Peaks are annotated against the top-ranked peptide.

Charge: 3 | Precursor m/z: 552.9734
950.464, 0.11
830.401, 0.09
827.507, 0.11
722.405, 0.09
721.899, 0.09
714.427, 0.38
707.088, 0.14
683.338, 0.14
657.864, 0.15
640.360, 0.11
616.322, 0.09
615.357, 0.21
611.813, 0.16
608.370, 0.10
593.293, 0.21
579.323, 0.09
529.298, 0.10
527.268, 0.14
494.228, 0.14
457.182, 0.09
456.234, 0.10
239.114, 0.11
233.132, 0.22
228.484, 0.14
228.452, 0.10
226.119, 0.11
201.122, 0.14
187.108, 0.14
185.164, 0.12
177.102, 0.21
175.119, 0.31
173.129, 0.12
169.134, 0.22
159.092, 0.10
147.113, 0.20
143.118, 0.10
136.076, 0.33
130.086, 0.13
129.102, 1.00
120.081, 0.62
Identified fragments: 147.11 [y1 +K], 615.36 [y6], 714.43 [y7 +V], 827.51 [y8 +L], 657.86 [y12++], 721.90 [y13++ +K], 683.34 [b6], 830.40 [b7 +F], 129.10 [y1-H2O], 130.09 [y1-NH3], 187.11 [a2], 120.08 [imm(F)], 722.41 [y13++ iso1]
What it could be:
  DVKPENFLVGRPGTK	near certain, 99%
Molecular formula: C74H121N21O22; Calculated mass: 1655.8995 Da; Precursor error: -0.7 ppm; Intensity explained: 46%; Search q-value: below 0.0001; Protein: Casein kinase I isoform gamma-2 (CSNK1G2, P78368); Organism: Homo sapiens; Neutral mass: 1655.898 Da

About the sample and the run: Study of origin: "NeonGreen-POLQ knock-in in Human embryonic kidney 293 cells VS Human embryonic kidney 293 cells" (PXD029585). The sample originates from Homo sapiens. Experimental condition: strain: HEK-293T; material: nuclear extract; extract: mNeonGreen-Trap immunoprecipitation. Peptides were generated by digestion with trypsin. Instrument and fragmentation method: Orbitrap Exploris 480, HCD.